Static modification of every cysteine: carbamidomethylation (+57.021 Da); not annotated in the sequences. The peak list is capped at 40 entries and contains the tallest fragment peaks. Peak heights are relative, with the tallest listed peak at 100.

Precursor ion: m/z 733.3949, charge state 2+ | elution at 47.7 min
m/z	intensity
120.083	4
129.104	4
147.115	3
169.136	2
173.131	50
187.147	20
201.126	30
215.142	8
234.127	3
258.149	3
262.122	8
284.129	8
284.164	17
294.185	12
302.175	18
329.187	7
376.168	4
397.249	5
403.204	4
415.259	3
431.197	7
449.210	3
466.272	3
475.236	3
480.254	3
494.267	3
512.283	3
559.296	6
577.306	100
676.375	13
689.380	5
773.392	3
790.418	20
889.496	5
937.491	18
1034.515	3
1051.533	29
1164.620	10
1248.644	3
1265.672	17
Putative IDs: {"TVTLNFNVPGEFK": "almost certain"}
Chemical formula: C68H104N16O20; Theoretical neutral mass: 1464.7613 Da; Error: +9.5 ppm; Explained intensity: 95%; Measured neutral mass: 1464.775 Da
What each peak is:
  147.12 y1
  294.19 y2
  480.25 y4
  577.31 y5
  937.49 y8
  1051.53 y9
  1164.62 y10
  1265.67 y11
  201.13 b2
  302.18 b3
  415.26 b4
  676.38 b6
  790.42 b7
  889.50 b8
  129.10 y1-H2O
  559.30 y5-H2O
  1034.52 y9-NH3
  1248.64 y11-NH3
  284.16 b3-H2O
  397.25 b4-H2O
  512.28 b5-NH3
  773.39 b7-NH3
  173.13 a2
  187.15 TL-CO internal
  215.14 TL internal
  234.13 NF-CO internal
  262.12 NF internal
  284.13 PGE internal
  329.19 TLN internal
  376.17 NFN internal
  431.20 PGEF internal
  475.24 NFNV internal
  120.08 imm(F)

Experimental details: Sampled organism(s): Homo sapiens. Fragmentation was carried out by HCD.